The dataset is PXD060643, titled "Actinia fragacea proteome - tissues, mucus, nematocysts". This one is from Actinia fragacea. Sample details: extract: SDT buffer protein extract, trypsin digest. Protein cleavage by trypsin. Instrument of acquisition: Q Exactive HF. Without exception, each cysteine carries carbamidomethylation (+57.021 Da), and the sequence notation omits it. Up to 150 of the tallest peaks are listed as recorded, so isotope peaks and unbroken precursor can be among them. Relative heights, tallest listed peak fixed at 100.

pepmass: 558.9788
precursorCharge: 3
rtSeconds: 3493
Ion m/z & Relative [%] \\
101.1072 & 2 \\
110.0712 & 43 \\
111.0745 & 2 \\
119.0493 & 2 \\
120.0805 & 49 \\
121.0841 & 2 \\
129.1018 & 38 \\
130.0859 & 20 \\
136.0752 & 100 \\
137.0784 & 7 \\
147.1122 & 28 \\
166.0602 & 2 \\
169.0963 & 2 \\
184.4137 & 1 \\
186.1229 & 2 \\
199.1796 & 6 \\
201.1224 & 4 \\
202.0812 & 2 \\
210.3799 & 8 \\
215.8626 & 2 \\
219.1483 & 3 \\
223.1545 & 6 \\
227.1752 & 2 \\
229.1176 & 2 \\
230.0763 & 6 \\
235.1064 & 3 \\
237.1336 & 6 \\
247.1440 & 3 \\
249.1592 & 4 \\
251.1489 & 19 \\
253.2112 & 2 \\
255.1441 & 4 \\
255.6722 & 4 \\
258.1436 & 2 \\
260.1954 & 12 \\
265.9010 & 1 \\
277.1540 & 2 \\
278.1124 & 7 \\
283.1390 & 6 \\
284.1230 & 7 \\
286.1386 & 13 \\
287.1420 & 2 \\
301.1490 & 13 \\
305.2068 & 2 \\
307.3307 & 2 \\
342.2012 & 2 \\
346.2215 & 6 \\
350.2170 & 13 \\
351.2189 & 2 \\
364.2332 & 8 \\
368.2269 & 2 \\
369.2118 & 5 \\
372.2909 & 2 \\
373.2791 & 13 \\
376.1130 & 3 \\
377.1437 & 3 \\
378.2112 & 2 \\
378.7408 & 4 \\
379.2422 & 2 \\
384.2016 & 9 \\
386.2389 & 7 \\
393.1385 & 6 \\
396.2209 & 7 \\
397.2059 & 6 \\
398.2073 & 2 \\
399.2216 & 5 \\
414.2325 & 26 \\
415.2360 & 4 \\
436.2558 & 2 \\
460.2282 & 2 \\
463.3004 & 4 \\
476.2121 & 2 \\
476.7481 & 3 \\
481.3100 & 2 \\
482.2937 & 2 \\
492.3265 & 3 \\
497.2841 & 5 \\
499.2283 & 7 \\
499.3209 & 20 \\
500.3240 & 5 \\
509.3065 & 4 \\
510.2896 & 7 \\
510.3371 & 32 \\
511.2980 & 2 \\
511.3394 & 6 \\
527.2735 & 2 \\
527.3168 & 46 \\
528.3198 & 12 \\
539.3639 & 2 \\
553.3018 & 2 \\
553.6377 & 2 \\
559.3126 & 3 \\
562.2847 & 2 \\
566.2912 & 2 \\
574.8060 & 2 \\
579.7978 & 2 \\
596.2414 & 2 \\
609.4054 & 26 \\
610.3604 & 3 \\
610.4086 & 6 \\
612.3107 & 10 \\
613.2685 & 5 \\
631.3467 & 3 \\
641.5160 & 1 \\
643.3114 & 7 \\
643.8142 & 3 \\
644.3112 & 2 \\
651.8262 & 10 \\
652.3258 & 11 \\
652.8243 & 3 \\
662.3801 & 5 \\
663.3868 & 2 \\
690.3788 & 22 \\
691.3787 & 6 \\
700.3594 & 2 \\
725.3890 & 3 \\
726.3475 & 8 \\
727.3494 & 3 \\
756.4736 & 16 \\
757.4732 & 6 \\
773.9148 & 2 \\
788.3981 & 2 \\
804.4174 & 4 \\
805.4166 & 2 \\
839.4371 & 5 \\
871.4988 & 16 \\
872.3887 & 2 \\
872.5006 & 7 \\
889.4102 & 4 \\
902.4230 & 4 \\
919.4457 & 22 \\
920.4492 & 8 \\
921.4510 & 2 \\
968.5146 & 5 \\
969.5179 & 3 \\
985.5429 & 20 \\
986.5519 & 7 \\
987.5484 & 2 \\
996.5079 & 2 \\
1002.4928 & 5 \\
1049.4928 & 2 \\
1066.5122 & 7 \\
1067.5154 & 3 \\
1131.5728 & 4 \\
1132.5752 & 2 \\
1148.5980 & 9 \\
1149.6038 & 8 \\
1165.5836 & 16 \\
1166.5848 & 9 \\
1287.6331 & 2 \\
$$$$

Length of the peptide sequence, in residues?
14 residues in total.

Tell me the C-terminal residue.
The residue is lysine (K).

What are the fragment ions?
147.1122: y1 +K; 260.1954: y2 +I; 373.2791: y3 +L; 510.3371: y4 +H; 255.6722: y4^2; 609.4054: y5 +V; 305.2068: y5^2; 756.4736: y6 +F; 378.7408: y6^2; 871.4988: y7 +D; 436.2558: y7^2; 985.5429: y8 +N; 1148.5980: y9 +Y; 574.8060: y9^2; 631.3467: y10^2 +L; 773.9148: y13^2 +GDI; 186.1229: b2 +KG; 301.1490: b3 +D; 414.2325: b4 +I; 527.3168: b5 +L; 690.3788: b6 +Y; 804.4174: b7 +N; 919.4457: b8 +D; 460.2282: b8^2; 1066.5122: b9 +F; 1165.5836: b10 +V; 651.8262: b11^2 +H; 129.1018: y1-H2O; 130.0859: y1-NH3; 492.3265: y4-H2O; 968.5146: y8-NH3; 1131.5728: y9-NH3; 566.2912: y9-NH3^2; 169.0963: b2-NH3; 283.1390: b3-H2O; 284.1230: b3-NH3; 396.2209: b4-H2O; 397.2059: b4-NH3; 509.3065: b5-H2O; 510.2896: b5-NH3; 902.4230: b8-NH3; 1049.4928: b9-NH3; 643.3114: b11-NH3^2; 101.1072: a1; 386.2389: a4; 499.3209: a5; 662.3801: a6; 553.3018: p-NH3^3; 199.1796: int(IL-CO); 201.1224: int(DI-CO); 202.0812: int(ND-CO); 219.1483: int(FV-CO); 223.1545: int(HL-CO); 227.1752: int(IL); 229.1176: int(DI); 230.0763: int(ND); 237.1336: int(VH); 247.1440: int(FV); 249.1592: int(LY-CO); 251.1489: int(HL); 277.1540: int(LY); 278.1124: int(YN); 286.1386: int(GDI); 342.2012: int(DIL); 350.2170: int(VHL); 364.2332: int(HLI); 377.1437: int(NDF); 384.2016: int(FVH); 393.1385: int(YND); 399.2216: int(GDIL); 463.3004: int(VHLI); 476.2121: int(NDFV); 497.2841: int(FVHL); 499.2283: int(DFVH); 110.0712: Imm-H; 120.0805: Imm-F; 136.0752: Imm-Y; 111.0745: Imm-H iso1; 121.0841: Imm-F iso1; 137.0784: Imm-Y iso1; 287.1420: int(GDI) iso1; 351.2189: int(VHL) iso1; 379.2422: y6^2 iso1; 398.2073: b4-NH3 iso1; 415.2360: b4 iso1; 500.3240: a5 iso1; 511.2980: b5-NH3 iso1; 511.3394: y4 iso1; 528.3198: b5 iso1; 553.6377: p-NH3^3 iso1; 610.4086: y5 iso1; 643.8142: b11-NH3^2 iso1; 644.3112: b11-NH3^2 iso2; 652.3258: b11^2 iso1; 652.8243: b11^2 iso2; 663.3868: a6 iso1; 691.3787: b6 iso1; 757.4732: y6 iso1; 805.4166: b7 iso1; 872.5006: y7 iso1; 920.4492: b8 iso1; 921.4510: b8 iso2; 969.5179: y8-NH3 iso1; 986.5519: y8 iso1; 987.5484: y8 iso2; 1067.5154: b9 iso1; 1132.5752: y9-NH3 iso1; 1149.6038: y9 iso1; 1166.5848: b10 iso1

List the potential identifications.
{"KGDILYNDFVHLIK": "99%"}

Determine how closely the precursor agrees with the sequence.
The m/z should be 558.9786 in theory, so the error is +0.3 ppm.

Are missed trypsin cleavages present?
Missed cleavage count: 1; located after K1.

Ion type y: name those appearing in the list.
y1, y2, y3, y4, y5, y6, y7, y8, y9, y10 and y13.

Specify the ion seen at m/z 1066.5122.
Identity of m/z 1066.5122: b9 - the first 9 residues (KGDILYNDF), charge 1+.